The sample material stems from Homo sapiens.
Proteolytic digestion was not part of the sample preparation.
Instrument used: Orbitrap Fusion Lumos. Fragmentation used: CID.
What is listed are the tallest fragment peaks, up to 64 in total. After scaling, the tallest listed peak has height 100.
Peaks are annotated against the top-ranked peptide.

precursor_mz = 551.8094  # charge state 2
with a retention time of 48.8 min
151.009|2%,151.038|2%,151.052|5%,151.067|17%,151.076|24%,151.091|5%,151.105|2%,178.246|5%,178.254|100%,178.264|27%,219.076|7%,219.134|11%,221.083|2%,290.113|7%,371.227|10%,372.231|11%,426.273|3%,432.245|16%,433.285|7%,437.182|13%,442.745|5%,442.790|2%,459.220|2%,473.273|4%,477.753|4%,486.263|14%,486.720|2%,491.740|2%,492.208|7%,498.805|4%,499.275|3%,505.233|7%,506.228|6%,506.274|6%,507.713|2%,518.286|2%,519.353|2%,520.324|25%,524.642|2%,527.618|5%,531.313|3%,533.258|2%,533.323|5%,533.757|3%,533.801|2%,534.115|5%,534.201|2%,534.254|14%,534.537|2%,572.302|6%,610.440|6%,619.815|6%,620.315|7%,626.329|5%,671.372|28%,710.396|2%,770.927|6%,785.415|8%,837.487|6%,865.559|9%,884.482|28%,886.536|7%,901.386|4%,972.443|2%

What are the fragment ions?
b8 (884.482); b6 (671.372); y4 (432.245); b9^2+ (486.263); y2 (219.134); b7 (785.415); y8 (886.536); b5 (572.302); b8^2+ (442.745); b9-NH3^2+ (477.753); internal IVNV (426.273); y5 (531.313); b4 (459.220)

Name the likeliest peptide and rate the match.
{"SENKIVNVSL": "99%"}

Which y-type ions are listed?
y2, y4, y5 and y8.

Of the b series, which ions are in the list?
b4, b5, b6, b7, b8 and b9.